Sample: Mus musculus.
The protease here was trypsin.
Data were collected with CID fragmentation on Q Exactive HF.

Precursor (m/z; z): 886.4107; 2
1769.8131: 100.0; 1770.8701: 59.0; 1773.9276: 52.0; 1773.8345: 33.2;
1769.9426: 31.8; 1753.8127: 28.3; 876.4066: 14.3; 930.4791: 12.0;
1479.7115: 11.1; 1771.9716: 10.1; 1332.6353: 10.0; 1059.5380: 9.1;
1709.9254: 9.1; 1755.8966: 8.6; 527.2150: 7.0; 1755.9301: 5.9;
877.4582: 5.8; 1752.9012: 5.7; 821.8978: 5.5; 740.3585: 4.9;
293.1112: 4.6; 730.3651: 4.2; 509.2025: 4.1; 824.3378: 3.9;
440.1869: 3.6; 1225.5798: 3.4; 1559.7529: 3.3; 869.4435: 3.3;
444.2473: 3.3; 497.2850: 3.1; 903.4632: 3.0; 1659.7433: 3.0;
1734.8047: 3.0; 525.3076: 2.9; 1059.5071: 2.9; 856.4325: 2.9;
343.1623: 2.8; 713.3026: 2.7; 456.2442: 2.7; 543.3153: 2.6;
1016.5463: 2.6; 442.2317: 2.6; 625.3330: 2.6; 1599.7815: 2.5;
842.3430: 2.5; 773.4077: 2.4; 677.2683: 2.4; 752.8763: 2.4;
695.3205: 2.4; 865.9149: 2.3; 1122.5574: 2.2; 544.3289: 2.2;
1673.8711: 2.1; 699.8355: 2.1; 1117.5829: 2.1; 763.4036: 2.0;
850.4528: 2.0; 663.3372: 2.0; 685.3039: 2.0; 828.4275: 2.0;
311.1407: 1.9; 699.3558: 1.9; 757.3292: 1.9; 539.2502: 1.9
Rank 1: EYFSWEGTFQH(cam)VGK (confidence 0.70); alternatively something else (confidence 0.30)
Neutral mass: 1770.807 Da
Peak identities: 293.1112 = b2; 440.1869 = b3; 497.2850 = y4; 509.2025 = b4-H2O; 527.2150 = b4; 625.3330 = y5; 685.3039 = a5; 713.3026 = b5; 740.3585 = y12++; 821.8978 = y13++; 824.3378 = b6-H2O; 842.3430 = b6; 856.4325 = y7-NH3; 930.4791 = y8; 1059.5071 = y9; 1332.6353 = y11; 1479.7115 = y12